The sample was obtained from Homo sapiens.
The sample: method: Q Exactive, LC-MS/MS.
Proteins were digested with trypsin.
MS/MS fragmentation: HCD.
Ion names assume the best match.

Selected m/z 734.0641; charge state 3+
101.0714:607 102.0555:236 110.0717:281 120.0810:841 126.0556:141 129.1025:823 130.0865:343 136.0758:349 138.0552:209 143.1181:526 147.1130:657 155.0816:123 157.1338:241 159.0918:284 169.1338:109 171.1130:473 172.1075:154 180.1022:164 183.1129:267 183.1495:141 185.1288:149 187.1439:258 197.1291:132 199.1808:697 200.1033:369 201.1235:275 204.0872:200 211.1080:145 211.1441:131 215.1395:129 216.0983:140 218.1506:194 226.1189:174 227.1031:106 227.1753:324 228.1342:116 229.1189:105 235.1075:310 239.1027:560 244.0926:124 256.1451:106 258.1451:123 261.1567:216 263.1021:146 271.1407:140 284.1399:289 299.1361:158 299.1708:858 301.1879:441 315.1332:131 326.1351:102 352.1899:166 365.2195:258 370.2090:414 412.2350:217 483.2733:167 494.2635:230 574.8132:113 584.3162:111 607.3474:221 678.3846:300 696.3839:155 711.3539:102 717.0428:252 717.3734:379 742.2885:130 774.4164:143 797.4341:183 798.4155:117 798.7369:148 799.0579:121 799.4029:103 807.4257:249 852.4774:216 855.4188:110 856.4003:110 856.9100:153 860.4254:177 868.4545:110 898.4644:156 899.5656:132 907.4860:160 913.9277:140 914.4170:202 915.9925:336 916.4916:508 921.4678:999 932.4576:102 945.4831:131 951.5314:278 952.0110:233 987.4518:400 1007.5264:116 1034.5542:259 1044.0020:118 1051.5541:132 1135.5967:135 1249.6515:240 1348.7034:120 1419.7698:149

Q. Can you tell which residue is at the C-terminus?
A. Lysine, K.

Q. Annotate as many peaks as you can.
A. [(101.07, "immonium Q"), (102.06, "immonium E"), (120.08, "immonium F"), (129.10, "y1-H2O"), (130.09, "y1-NH3"), (143.12, "a2"), (147.11, "y1"), (159.09, "immonium W"), (171.11, "b2"), (183.11, "y3^2"), (201.12, "y2-NH3"), (218.15, "y2"), (271.14, "int AQA"), (299.17, "b3"), (315.13, "int NEA"), (365.22, "y3"), (370.21, "b4"), (412.24, "int PWK"), (483.27, "int APWK"), (494.26, "y4"), (574.81, "b11-H2O^2"), (607.35, "y5"), (678.38, "y6"), (696.38, "int PWKAVN"), (774.42, "y14^2"), (797.43, "b15^2"), (807.43, "y7"), (852.48, "b8"), (907.49, "y16-NH3^2"), (915.99, "y16^2"), (916.49, "y16^2 isotope"), (921.47, "y8"), (951.53, "b9"), (1034.55, "y9"), (1135.60, "y10"), (1249.65, "y11"), (1348.70, "y12"), (1419.77, "y13")]

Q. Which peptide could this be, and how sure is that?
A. VAQAPWKAVNTLNEALEFAK, 0.99

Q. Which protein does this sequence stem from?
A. Carbamoyl-phosphate synthase [ammonia], mitochondrial (CPS1, P31327), residues 1101 to 1120.

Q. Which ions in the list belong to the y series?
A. y1, y2, y3, y4, y5, y6, y7, y8, y9, y10, y11, y12, y13, y14 and y16.

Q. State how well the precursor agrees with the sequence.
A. Error +0.8 ppm vs. calculated m/z 734.0635.

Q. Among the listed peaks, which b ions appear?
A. b2, b3, b4, b8, b9 and b15.